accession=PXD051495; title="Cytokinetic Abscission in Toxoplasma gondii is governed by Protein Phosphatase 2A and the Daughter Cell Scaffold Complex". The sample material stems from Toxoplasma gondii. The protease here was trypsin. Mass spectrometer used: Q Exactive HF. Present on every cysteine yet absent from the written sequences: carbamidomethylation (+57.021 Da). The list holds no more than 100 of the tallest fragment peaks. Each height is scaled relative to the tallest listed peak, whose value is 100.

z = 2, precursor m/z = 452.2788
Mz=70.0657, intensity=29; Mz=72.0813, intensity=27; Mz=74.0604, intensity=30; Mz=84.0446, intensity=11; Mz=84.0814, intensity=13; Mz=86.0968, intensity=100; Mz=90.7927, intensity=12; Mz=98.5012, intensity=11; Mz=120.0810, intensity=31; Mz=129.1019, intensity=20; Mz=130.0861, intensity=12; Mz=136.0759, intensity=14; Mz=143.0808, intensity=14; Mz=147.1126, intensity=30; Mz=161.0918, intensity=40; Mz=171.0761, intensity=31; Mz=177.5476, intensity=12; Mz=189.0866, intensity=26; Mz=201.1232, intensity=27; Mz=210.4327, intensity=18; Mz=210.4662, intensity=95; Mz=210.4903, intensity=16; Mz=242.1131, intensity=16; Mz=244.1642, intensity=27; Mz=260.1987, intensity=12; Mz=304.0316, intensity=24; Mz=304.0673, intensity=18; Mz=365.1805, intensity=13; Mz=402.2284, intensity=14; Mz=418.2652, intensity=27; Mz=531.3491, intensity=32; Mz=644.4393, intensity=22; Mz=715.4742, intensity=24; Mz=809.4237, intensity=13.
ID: TSALLSALK - 0.99
Backbone bonds with an ion: 6 of 8; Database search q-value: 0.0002; From protein: Anonymous antigen-1, putative (TGME49_312630, S8ERI9); Position in protein: 2439-2447; Species: Toxoplasma gondii
Labelled peaks: y1 at 147.11, y2 at 260.20, y4 at 418.27, y5 at 531.35, y6 at 644.44, y7 at 715.47, b2 at 189.09, y1-H2O at 129.10, y1-NH3 at 130.09, y4-NH3++ at 201.12, b2-H2O at 171.08, b3-H2O at 242.11, a1 at 74.06, a2 at 161.09, immonium K-NH3 at 84.08, immonium L/I at 86.10